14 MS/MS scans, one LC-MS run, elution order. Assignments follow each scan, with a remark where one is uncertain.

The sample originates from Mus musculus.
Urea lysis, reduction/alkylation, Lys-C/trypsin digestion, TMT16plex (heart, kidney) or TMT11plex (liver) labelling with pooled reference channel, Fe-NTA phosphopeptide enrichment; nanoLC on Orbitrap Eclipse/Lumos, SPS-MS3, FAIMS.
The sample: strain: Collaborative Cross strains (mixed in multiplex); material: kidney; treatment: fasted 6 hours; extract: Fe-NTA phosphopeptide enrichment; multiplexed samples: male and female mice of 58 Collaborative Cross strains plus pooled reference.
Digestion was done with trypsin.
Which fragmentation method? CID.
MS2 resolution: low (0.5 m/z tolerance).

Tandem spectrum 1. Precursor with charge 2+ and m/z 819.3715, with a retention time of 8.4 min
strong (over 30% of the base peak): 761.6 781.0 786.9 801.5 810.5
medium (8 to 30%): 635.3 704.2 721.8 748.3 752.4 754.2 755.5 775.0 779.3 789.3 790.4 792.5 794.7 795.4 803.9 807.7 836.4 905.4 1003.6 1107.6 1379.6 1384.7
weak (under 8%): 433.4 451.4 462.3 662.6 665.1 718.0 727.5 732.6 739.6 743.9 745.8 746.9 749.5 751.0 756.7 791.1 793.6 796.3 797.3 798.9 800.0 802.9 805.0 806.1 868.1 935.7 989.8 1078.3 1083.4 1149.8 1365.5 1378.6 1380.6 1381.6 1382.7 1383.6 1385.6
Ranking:
  [TMTpro]-QSDS[Phospho]SSSLASER (0.80)
  [TMTpro]-QSDSSS[Phospho]SLASER (0.10)
  [TMTpro]-QSDSS[Phospho]SSLASER (0.05)
Positional isomers that this scan does not fully resolve.
Peak identities (top candidate):
- 433.4: b1
- 462.3: y4
- 635.3: b3
- 704.2: b4-H3PO4
- 810.5: precursor-H2O 2+
- 836.4: y8
- 905.4: y9-H3PO4
- 1003.6: y9
- 1078.3: b8-H3PO4
- 1107.6: y11-H3PO4
- 1365.5: b11-H3PO4

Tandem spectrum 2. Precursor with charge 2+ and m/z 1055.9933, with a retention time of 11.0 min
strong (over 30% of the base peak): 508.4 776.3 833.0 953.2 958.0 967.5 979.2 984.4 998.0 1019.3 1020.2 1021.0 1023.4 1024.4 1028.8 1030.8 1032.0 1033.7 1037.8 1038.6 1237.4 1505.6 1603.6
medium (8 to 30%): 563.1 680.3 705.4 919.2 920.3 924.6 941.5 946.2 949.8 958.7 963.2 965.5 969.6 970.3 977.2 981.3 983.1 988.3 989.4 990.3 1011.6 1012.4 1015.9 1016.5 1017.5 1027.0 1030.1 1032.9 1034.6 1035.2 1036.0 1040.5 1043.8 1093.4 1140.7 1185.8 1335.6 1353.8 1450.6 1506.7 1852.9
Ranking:
  [TMTpro]-EEAAAGSGS[Phospho]TGEGDGK[TMTpro] (0.75)
  [TMTpro]-EEAAAGS[Phospho]GSTGEGDGK[TMTpro] (0.15)
  [TMTpro]-EEAAAGSGST[Phospho]GEGDGK[TMTpro] (0.05)
Positional isomers that this scan does not fully resolve.
Peak identities (top candidate):
- 508.4: y2
- 563.1: b2
- 680.3: y4
- 705.4: b4
- 776.3: b5
- 920.3: b7
- 967.5: y7
- 977.2: b8
- 1093.4: y9-H3PO4
- 1237.4: y11-H3PO4
- 1335.6: y11
- 1450.6: y14-H3PO4
- 1505.6: b14-H3PO4
- 1506.7: b14-H3PO4 iso1
- 1603.6: b14

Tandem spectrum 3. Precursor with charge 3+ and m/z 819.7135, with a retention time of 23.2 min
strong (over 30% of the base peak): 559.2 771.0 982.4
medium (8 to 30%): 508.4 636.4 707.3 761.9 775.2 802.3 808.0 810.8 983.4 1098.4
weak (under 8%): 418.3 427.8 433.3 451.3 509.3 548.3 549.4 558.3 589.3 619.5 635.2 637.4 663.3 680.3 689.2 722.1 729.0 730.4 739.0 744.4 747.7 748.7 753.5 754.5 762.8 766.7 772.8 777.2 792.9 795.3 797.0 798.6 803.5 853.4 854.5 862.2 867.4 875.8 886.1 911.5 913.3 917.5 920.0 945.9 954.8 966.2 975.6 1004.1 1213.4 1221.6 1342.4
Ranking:
  [TMTpro]-QSS[Phospho]PEGQDEGGFM[Oxidation]AQGK[TMTpro] (0.80)
  [TMTpro]-QS[Phospho]SPEGQDEGGFM[Oxidation]AQGK[TMTpro] (0.15)
Positional isomers that this scan does not fully resolve.
Peak identities (top candidate):
- 451.3: y1
- 508.4: y2
- 509.3: y2 iso1
- 589.3: b3-H3PO4
- 636.4: y3
- 637.4: y3 iso1
- 707.3: y4
- 744.4: y11 2+
- 753.5: b12-H3PO4 2+
- 802.3: b12 2+
- 854.5: y5
- 886.1: y14 2+
- 913.3: b5
- 1098.4: b7
- 1213.4: b8
- 1342.4: b9

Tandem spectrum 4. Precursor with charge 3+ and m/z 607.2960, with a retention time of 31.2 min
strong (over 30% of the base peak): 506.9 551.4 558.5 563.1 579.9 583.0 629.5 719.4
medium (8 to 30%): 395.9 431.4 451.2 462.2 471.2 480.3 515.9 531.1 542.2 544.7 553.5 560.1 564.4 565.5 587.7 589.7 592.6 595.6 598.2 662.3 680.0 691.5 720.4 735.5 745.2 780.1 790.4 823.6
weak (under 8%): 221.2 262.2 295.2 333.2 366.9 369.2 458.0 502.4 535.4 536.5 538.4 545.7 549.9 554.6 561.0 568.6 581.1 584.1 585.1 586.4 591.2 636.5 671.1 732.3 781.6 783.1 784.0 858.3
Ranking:
  [TMTpro]-S[Phospho]TGDITAAGVTEASR (0.45)
  [TMTpro]-ST[Phospho]GDITAAGVTEASR (0.45)
Positional isomers that this scan does not fully resolve.
Peak identities (top candidate):
- 262.2: y2
- 333.2: y3
- 395.9: y8 2+
- 431.4: y9 2+
- 462.2: y4
- 502.4: b8-H3PO4 2+
- 506.9: b7-H2O 2+
- 515.9: b7 2+
- 531.1: b9-H3PO4 2+
- 538.4: y11 2+
- 551.4: b8 2+
- 563.1: y5
- 579.9: b9 2+
- 629.5: b10 2+
- 662.3: y6
- 680.0: b11 2+
- 719.4: y7
- 720.4: y7 iso1
- 735.5: b12-H2O 2+
- 745.2: b4
- 780.1: b13 2+
- 790.4: y8
- 823.6: b14 2+
- 858.3: b5

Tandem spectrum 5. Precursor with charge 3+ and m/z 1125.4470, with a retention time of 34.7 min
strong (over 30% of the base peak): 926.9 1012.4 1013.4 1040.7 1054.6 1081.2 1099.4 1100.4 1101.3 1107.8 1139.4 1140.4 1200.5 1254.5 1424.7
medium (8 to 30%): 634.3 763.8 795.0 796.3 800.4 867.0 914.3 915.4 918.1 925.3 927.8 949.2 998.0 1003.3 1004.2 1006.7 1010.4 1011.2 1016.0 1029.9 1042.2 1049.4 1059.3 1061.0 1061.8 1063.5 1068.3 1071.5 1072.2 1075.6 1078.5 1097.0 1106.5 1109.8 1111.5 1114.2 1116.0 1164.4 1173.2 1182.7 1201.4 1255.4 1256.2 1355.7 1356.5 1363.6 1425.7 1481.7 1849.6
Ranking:
  [TMTpro]-SGSMEEDVDTS[Phospho]PGGDYYTSPNS[Phospho]PTSSSR (0.85)
  [TMTpro]-SGSMEEDVDTSPGGDY[Phospho]YTSPNS[Phospho]PTSSSR (0.05)
Positional isomers that this scan does not fully resolve.
Molecular formula: C125[13C]7H203N33[15N]2O62P2S
Calculated mass: 3373.3179 Da
Error: +0.4 ppm
Explained intensity: 50%
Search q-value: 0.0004
Peak identities (top candidate):
- 634.3: y6
- 763.8: y13 2+
- 796.3: b5
- 914.3: y9-H3PO4
- 915.4: y8
- 918.1: y17-H2O 2+
- 925.3: b6
- 926.9: y17 2+
- 1006.7: b16 2+
- 1010.4: y18 2+
- 1012.4: y9
- 1013.4: y9 iso1
- 1061.0: y19 2+
- 1099.4: y10
- 1100.4: y10 iso1
- 1111.5: a8
- 1139.4: b8
- 1173.2: b19-H2O 2+
- 1200.5: y11
- 1201.4: y11 iso1
- 1254.5: b9
- 1255.4: b9 iso1
- 1355.7: b10
- 1356.5: b10 iso1
- 1363.6: y12
- 1424.7: b11-H3PO4
- 1425.7: b11-H3PO4 iso1

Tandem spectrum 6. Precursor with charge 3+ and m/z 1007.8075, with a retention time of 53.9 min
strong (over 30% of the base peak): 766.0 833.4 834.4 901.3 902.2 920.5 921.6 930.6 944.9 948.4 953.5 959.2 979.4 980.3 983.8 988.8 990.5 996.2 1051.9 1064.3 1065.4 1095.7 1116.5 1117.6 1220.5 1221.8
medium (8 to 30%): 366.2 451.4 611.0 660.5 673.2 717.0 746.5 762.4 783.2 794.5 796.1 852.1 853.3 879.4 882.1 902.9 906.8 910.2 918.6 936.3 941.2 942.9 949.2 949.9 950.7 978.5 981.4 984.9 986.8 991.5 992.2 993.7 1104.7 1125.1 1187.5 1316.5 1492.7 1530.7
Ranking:
  [TMTpro]-EEQAASPVAEDVGDVGVSS[Phospho]DDEK[TMTpro] (0.70)
  [TMTpro]-EEQAASPVAEDVGDVGVS[Phospho]SDDEK[TMTpro] (0.25)
Positional isomers that this scan does not fully resolve.
Peak identities (top candidate):
- 451.4: y1
- 611.0: y8 2+
- 660.5: y9 2+
- 746.5: y11 2+
- 762.4: b4
- 766.0: b12 2+
- 794.5: b13 2+
- 796.1: y12 2+
- 833.4: b5
- 834.4: b5 iso1
- 852.1: b14 2+
- 879.4: y5-H3PO4
- 901.3: b15 2+
- 920.5: b6
- 921.6: b6 iso1
- 953.5: y15 2+
- 979.4: b17 2+
- 1051.9: y17 2+
- 1064.3: y6
- 1065.4: y6 iso1
- 1116.5: b8
- 1117.6: b8 iso1
- 1187.5: b9
- 1220.5: y8
- 1221.8: b21 2+
- 1316.5: b10
- 1492.7: y12-H3PO4
- 1530.7: b12

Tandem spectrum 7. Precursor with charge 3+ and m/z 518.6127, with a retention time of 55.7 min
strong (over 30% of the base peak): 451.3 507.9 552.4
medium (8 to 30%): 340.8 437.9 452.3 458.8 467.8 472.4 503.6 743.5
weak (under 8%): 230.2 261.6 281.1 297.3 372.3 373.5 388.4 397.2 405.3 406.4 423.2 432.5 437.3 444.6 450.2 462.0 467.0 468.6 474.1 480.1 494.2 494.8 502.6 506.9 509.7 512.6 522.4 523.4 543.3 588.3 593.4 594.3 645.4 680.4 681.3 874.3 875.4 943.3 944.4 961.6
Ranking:
  [TMTpro]-LS[Phospho]SAMSAAK[TMTpro] (0.65)
  [TMTpro]-LSS[Phospho]AMSAAK[TMTpro] (0.35)
Positional isomers that this scan does not fully resolve.
Peak identities (top candidate):
- 297.3: y3 2+
- 340.8: y4 2+
- 372.3: b4 2+
- 406.4: y5 2+
- 437.9: b5 2+
- 451.3: y1
- 452.3: y1 iso1
- 467.8: b7-H3PO4 2+
- 472.4: b6-H2O 2+
- 503.6: b8-H3PO4 2+
- 507.9: b7-H2O 2+
- 512.6: precursor-H2O 3+
- 522.4: y2
- 523.4: y2 iso1
- 543.3: b8-H2O 2+
- 552.4: b8 2+
- 593.4: y3
- 594.3: y3 iso1
- 645.4: b4-H3PO4
- 680.4: y4
- 681.3: y4 iso1
- 743.5: b4
- 874.3: b5
- 875.4: b5 iso1
- 943.3: b6-H2O
- 944.4: b6-H2O iso1

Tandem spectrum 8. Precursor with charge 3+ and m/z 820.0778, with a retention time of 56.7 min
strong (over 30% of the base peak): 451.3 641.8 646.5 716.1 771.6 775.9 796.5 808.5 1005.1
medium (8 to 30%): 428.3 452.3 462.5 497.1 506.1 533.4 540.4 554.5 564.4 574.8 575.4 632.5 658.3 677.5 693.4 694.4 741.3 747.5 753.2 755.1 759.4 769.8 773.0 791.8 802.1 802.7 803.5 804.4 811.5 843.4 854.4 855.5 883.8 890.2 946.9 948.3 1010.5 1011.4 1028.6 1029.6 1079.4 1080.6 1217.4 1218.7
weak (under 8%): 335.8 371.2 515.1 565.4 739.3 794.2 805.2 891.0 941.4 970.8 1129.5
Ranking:
  [TMTpro]-LDHALSSPSS[Phospho]PC[Carbamidomethyl]EEIK[TMTpro] (0.90)
  [TMTpro]-LDHALSSPS[Phospho]SPC[Carbamidomethyl]EEIK[TMTpro] (0.05)
Positional isomers that this scan does not fully resolve.
Molecular formula: C90[13C]14H171N22[15N]4O37PS
Calculated mass: 2457.2108 Da
Error: +0.3 ppm
Explained intensity: 36%
Peak identities (top candidate):
- 335.8: b3 2+
- 371.2: b4 2+
- 451.3: y1
- 452.3: y1 iso1
- 515.1: b7 2+
- 533.4: b2
- 540.4: y6 2+
- 554.5: b8-H2O 2+
- 564.4: y2
- 565.4: y2 iso1
- 574.8: y7-H3PO4 2+
- 641.8: b10-H3PO4 2+
- 693.4: y3
- 694.4: y3 iso1
- 716.1: y9 2+
- 739.3: b11 2+
- 741.3: b4
- 759.4: y10 2+
- 769.8: b12-H3PO4 2+
- 802.7: y11 2+
- 854.4: b5
- 855.5: b5 iso1
- 941.4: b6
- 1010.5: b7-H2O
- 1028.6: b7
- 1029.6: b7 iso1

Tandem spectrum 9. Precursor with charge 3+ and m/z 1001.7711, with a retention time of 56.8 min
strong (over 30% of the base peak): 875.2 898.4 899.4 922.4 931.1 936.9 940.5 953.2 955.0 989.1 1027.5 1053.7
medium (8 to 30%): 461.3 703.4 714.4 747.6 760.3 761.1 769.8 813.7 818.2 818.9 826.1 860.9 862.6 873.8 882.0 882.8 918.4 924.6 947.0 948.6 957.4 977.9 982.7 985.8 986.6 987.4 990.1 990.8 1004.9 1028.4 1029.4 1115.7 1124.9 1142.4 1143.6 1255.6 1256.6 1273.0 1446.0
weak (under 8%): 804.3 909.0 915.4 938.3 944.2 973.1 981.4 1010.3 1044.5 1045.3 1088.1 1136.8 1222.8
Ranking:
  [TMTpro]-GLNTS[Phospho]HES[Phospho]DDDILDEPSGPVGTQR (0.45)
  [TMTpro]-GLNT[Phospho]SHES[Phospho]DDDILDEPSGPVGTQR (0.25)
  [TMTpro]-GLNT[Phospho]S[Phospho]HESDDDILDEPSGPVGTQR (0.20)
Positional isomers that this scan does not fully resolve.
Peak identities (top candidate):
- 461.3: y4
- 703.4: b9 2+
- 714.4: y7
- 818.2: b11 2+
- 826.1: b12-H3PO4 2+
- 875.2: b12 2+
- 882.8: b13-H3PO4 2+
- 898.4: y9
- 922.4: b13-H2O 2+
- 931.1: b13 2+
- 989.1: b14 2+
- 1010.3: y10-NH3
- 1027.5: y10
- 1028.4: y10 iso1
- 1044.5: b15-H2O 2+
- 1053.7: b15 2+
- 1124.9: b18-H3PO4 2+
- 1142.4: y11
- 1255.6: y12
- 1256.6: y12 iso1

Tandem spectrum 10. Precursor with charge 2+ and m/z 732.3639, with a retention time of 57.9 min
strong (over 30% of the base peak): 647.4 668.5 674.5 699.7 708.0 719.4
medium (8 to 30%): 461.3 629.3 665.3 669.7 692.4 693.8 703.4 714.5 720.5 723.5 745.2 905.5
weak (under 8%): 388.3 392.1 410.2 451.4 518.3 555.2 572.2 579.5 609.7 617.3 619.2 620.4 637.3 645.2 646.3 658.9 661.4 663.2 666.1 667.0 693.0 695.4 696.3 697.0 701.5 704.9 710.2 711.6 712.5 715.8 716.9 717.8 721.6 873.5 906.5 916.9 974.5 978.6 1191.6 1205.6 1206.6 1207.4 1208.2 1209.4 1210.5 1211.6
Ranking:
  [TMTpro]-SS[Phospho]ADFGLLNR (0.90)
  [TMTpro]-S[Phospho]SADFGLLNR (0.10)
Positional isomers that this scan does not fully resolve.
Molecular formula: C54[13C]7H100N15[15N]2O22P
Calculated mass: 1462.7142 Da
Error: -0.7 ppm
Explained intensity: 26%
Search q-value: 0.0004
Peak identities (top candidate):
- 392.1: b1
- 461.3: b2-H3PO4
- 647.4: b4-H3PO4
- 719.4: y6
- 720.5: y6 iso1
- 723.5: precursor-H2O 2+
- 745.2: b4
- 905.5: y8
- 906.5: y8 iso1
- 974.5: y9-H3PO4
- 1191.6: b9-H3PO4

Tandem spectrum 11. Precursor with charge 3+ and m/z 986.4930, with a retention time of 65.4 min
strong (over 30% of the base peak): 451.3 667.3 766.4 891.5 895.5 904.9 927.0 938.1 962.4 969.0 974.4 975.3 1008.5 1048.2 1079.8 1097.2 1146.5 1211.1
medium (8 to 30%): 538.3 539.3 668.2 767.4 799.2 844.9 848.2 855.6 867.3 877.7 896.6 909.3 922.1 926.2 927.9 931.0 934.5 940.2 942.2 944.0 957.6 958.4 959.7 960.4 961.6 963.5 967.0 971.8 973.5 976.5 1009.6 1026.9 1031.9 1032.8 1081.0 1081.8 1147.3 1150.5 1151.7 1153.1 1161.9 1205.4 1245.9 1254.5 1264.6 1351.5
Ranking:
  [TMTpro]-EESTGPS[Phospho]PTHTGELAAIEVESK[TMTpro] (0.50)
  [TMTpro]-EES[Phospho]TGPSPTHTGELAAIEVESK[TMTpro] (0.20)
  [TMTpro]-EEST[Phospho]GPSPTHTGELAAIEVESK[TMTpro] (0.10)
  [TMTpro]-EESTGPSPT[Phospho]HTGELAAIEVESK[TMTpro] (0.10)
Positional isomers that this scan does not fully resolve.
Peak identities (top candidate):
- 451.3: y1
- 538.3: y2
- 539.3: y2 iso1
- 667.3: y3
- 668.2: y3 iso1
- 766.4: y4
- 767.4: y4 iso1
- 799.2: y20 3+ or b13-H3PO4 2+
- 848.2: b13 2+
- 855.6: b14-H3PO4 2+
- 895.5: y5
- 896.6: y5 iso1
- 931.0: b15-H2O 2+
- 940.2: b15 2+
- 974.4: b7-H3PO4
- 975.3: b16 2+
- 1008.5: y6
- 1009.6: y6 iso1
- 1026.9: y16 2+ or y17-H3PO4 2+
- 1031.9: b17 2+
- 1079.8: y7
- 1097.2: b19-H3PO4 2+
- 1146.5: b19 2+
- 1161.9: b20-H3PO4 2+

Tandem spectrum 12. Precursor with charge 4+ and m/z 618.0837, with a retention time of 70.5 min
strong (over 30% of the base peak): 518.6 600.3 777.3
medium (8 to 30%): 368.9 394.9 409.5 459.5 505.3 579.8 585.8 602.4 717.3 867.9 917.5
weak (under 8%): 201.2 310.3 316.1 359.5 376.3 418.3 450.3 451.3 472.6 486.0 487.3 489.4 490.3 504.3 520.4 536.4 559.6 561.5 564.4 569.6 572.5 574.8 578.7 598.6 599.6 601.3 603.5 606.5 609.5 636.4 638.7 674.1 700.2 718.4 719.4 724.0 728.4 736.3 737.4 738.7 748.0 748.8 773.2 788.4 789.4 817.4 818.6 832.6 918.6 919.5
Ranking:
  [TMTpro]-AILDAEPGPRPALQPS[Phospho]PSIR (0.80)
  [TMTpro]-AILDAEPGPRPALQPSPS[Phospho]IR (0.15)
Positional isomers that this scan does not fully resolve.
Peak identities (top candidate):
- 368.9: y6 2+
- 394.9: b5 2+
- 459.5: b6 2+
- 518.6: y14 3+
- 602.4: b3
- 603.5: b3 iso1
- 717.3: b4
- 718.4: b4 iso1
- 736.3: y6
- 737.4: y6 iso1
- 777.3: y14 2+
- 788.4: b5
- 789.4: b5 iso1
- 867.9: b14 2+ or y16-H2O 2+
- 917.5: b6
- 918.6: b6 iso1

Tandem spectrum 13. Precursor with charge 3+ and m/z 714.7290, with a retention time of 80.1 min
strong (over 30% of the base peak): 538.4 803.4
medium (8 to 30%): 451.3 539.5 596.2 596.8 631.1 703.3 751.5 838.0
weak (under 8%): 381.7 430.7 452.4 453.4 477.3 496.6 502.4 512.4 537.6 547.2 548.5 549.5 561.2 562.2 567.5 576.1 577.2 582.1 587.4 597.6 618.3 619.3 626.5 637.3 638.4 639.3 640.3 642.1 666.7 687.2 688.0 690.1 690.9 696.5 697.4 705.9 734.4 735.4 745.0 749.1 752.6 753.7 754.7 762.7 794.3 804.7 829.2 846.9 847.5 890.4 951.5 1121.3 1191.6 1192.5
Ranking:
  [TMTpro]-TET[Phospho]PPPLASLNVSK[TMTpro] (0.90)
  [TMTpro]-T[Phospho]ETPPPLASLNVSK[TMTpro] (0.10)
Positional isomers that this scan does not fully resolve.
Molecular formula: C80[13C]14H159N18[15N]4O31P
Calculated mass: 2141.1630 Da
Error: +1.0 ppm
Explained intensity: 64%
Peak identities (top candidate):
- 451.3: y1
- 452.4: y1 iso1
- 538.4: y2
- 539.5: y2 iso1
- 596.2: b8 2+
- 618.3: b3-H3PO4
- 631.1: b9-H2O 2+
- 637.3: y3
- 638.4: y3 iso1
- 696.5: b10 2+
- 734.4: y4-NH3
- 751.5: y4
- 752.6: y4 iso1
- 803.4: b12 2+
- 804.7: y12 2+
- 1191.6: b8
- 1192.5: b8 iso1

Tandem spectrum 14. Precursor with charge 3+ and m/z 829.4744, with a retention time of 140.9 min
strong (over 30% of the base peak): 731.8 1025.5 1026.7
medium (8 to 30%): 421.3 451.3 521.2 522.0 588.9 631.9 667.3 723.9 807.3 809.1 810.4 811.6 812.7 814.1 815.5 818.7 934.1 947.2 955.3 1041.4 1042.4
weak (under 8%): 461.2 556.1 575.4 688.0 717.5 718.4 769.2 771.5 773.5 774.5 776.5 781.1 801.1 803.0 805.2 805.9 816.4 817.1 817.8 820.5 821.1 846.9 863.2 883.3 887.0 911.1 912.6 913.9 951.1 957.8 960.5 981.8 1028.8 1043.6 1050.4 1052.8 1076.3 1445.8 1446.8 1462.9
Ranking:
  [TMTpro]-QEVGPPLPPLLPPLIAT[Phospho]PPR (0.90)
Molecular formula: C108[13C]7H190N25[15N]2O31P
Calculated mass: 2485.4034 Da
Error: -0.8 ppm
Explained intensity: 37%
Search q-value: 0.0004
Peak identities:
- 521.2: y9 2+
- 667.3: b10 2+
- 718.4: b4
- 723.9: b11 2+
- 731.8: y13 2+
- 811.6: b13-H2O 2+
- 815.5: b5
- 820.5: b13 2+
- 912.6: b6
- 1025.5: b7
- 1041.4: y9
- 1445.8: b11
- 1446.8: b11 iso1